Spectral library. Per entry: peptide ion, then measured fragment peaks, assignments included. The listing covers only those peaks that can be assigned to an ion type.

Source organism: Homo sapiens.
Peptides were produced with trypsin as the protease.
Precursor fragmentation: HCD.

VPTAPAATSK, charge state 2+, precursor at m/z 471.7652
129.1025	32	y1-H2O
130.0863	5	y1-NH3
147.1127	11	y1
169.1336	18	a2
197.1287	13	b2
240.1349	5	internal APA
252.1344	12	internal PTA-H2O
270.1450	8	internal PTA
287.6635	12	y6++
413.2271	8	y9-H2O++
422.2327	100	y9++
462.7631	5	prec-H2O++
574.3203	47	y6
645.3563	27	y7
746.4064	46	y8
843.4622	25	y9
Conf.: firm

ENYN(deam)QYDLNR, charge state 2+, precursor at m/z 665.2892
101.0711	8	imm(Q)
102.0552	12	a1
136.0755	100	imm(Y)
175.1187	27	y1
216.0968	8	a2
226.0818	22	b2-H2O
227.0652	6	b2-NH3
228.1334	5	internal LN
244.0922	34	b2
251.1008	8	internal YN(deam)-CO
272.1350	8	y2-NH3
279.0960	10	internal YN(deam)
289.1619	9	y2
389.1427	6	b3-H2O
402.2446	30	y3
407.1557	8	b3
517.2717	17	y4
663.3101	5	y5-NH3
680.3347	43	y5
790.3799	5	y6-H2O
791.3674	13	y6-NH3
808.3936	21	y6
906.3896	8	y7-NH3
923.4203	31	y7
1086.4814	10	y8
Conf.: firm

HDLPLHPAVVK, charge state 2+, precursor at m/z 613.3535
129.1023	31	y1-H2O
130.0863	18	y1-NH3
147.1127	29	y1
169.0970	17	internal PA
223.1552	21	internal LH-CO
235.0831	7	b2-H2O
246.1809	18	y2
251.1500	31	internal LH
253.0928	100	b2
268.1652	24	internal PAV
348.1659	60	b3-H2O
348.2036	9	internal PLH
357.1901	23	b6++
366.1766	34	b3
367.2333	11	internal PAVV
405.7172	8	b7++
441.2348	44	b8++
461.2864	8	internal LPLH
490.7684	32	b9++
513.3392	68	y5
576.3138	26	b5
615.3611	14	internal PLHPAV
650.3986	13	y6
685.3789	15	a6
713.3702	29	b6
860.5358	58	y8
973.6190	30	y9
1088.6478	19	y10
Conf.: firm

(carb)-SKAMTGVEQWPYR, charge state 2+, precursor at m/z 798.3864
136.0759	8	imm(Y)
175.1189	34	y1
242.1131	32	b2-NH3
259.1396	53	b2
313.1502	55	b3-NH3
330.1768	88	b3
418.2085	15	y3-NH3
435.2343	80	y3
621.3142	31	y4
749.3684	33	y5
878.4108	54	y6
977.4804	17	y7
1034.5046	89	y8
1135.5520	100	y9
1266.5936	56	y10
1337.6312	87	y11
Conf.: firm